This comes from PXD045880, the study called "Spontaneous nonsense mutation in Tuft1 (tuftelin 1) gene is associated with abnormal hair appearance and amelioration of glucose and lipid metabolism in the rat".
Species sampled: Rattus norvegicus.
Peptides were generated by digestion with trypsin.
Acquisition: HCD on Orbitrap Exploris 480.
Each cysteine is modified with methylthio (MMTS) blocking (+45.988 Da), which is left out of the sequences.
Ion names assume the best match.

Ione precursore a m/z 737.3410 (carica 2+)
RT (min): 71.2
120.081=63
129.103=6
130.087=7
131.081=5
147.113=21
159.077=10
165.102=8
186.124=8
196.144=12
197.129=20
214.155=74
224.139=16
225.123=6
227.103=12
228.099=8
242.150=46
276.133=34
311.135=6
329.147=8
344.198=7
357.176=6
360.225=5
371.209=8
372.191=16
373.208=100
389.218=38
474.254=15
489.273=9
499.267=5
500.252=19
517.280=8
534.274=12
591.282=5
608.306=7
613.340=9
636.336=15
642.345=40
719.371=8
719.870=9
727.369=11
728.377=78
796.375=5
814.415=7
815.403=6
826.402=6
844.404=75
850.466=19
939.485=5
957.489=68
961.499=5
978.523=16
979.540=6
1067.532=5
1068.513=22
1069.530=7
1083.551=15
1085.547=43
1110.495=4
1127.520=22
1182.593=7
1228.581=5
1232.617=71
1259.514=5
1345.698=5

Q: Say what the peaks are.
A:
120.081  immonium F
1127.520  y9
147.113  y1
850.466  y7
978.523  y8
636.336  y5
159.077  b2
489.273  y4
228.099  b3-H2O
329.147  b4-H2O
719.371  y6-H2O
130.087  y1-NH3
129.103  y1-H2O
961.499  y8-NH3
1228.581  y10
360.225  y3
131.081  a2
1110.495  y9-NH3

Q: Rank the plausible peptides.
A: ASSTCQLTFENVK
Probability: 0.99
Apparently also in the isolation window: QLFQLDSPATPEK [z=2] - b2 242.150, y3 373.208, b3 389.218, y4 474.254, b4 517.280, y6 642.345, y8 844.404, y9 957.489, y10 1085.547, y11 1232.617, y12 1345.698